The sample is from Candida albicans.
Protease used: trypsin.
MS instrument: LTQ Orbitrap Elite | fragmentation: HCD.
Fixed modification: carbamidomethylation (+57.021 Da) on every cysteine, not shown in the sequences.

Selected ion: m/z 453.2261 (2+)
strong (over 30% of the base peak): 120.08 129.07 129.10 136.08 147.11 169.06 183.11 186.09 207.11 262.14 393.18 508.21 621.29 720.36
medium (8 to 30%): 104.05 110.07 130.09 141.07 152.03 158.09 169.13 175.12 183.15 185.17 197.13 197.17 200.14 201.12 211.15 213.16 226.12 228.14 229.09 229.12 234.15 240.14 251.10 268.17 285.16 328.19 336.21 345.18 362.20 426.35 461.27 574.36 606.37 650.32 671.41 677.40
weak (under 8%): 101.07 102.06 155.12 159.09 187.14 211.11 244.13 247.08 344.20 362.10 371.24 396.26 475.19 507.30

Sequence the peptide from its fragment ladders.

The precursor's neutral mass is 904.438 Da, given m/z 453.2261 and charge 2+.

y ladder, read from the C-terminal end, beginning with water plus a proton (19.018):
y1 147.11: +128.09 = K
y2 262.14: +115.03 = D
y3 393.18: +131.04 = M
y4 508.21: +115.03 = D
y5 621.29: +113.08 = L/I
y6 720.36: +99.07 = V
From the final y ion to the whole peptide (MH+): 185.08 = possibly A + N, or G + Q (order not shown)

Start at 1.007 (a proton) and follow the b series from the N-terminus:
b2 186.09: +185.08 = possibly A + N, or G + Q (order not shown)
b3 285.16: +99.07 = V

Reading, N- to C-terminus: (185.08 Da)VLDMDK (unresolved stretches are given as masses). Each L may be isoleucine.

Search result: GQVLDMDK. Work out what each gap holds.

The gap of 185.08 is GQ, calculated 185.080.
Its calculated mass is 904.432 Da, and the precursor gives 904.438.

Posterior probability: 99%
Peak identities: 186.09 = b2; 129.10 = y1-H2O; 169.06 = b2-NH3; 147.11 = y1; 508.21 = y4; 621.29 = y5; 720.36 = y6; 262.14 = y2; 393.18 = y3; 130.09 = y1-NH3; 328.19 = int(VLD); 104.05 = imm(M); 285.16 = b3; 158.09 = a2; 244.13 = y2-H2O; 101.07 = imm(Q); 475.19 = int(LDMD); 362.10 = int(DMD)